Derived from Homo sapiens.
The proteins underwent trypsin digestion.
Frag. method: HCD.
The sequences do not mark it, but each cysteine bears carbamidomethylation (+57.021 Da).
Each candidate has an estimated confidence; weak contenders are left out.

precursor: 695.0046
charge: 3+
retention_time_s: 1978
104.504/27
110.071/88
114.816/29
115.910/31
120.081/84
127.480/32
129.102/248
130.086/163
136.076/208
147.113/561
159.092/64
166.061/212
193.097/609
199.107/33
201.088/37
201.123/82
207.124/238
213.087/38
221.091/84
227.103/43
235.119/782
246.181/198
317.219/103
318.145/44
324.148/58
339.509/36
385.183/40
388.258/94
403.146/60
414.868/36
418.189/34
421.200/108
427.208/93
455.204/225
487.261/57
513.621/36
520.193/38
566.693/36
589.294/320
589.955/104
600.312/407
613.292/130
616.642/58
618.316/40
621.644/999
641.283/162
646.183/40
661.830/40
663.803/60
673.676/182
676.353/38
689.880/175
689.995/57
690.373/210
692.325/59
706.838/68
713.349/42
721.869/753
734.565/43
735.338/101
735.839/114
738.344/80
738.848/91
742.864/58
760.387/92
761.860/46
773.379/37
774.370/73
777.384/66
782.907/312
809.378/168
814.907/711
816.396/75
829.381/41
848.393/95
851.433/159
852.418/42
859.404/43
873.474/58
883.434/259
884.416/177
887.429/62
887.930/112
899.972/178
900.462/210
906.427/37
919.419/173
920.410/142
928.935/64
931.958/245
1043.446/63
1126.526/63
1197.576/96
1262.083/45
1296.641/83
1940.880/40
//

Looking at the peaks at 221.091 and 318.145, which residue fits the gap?
Spacing 97.054 -> proline (P), residue mass 97.053.

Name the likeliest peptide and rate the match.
{"GYPHWPARIDEM(+15.99)PEAAVK": 0.99}

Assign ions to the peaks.
621.644 is y16^3, 721.869 is y13^2, 814.907 is y14^2, 193.097 is a2, 147.113 is y1, 589.294 is y15^3, 782.907 is y14-64^2, 883.434 is y15^2, 129.102 is y1-18, 931.958 is y16^2, 455.204 is b4, 136.076 is Imm-Y, 246.181 is y2, 673.676 is prec-64^3, 899.972 is y16-64^2, 919.419 is b16^2, 809.378 is b7, 130.086 is y1-17, 641.283 is b5, 851.433 is y15-64^2, 613.292 is a5, 735.839 is b12^2 isotope, 421.200 is int(PHW), 317.219 is y3, 735.338 is b12^2, 848.393 is b14^2, 388.258 is y4, 427.208 is a4, 110.071 is Imm-H, 221.091 is b2, 738.344 is b6, 159.092 is Imm-W, 318.145 is b3, 713.349 is y13-17^2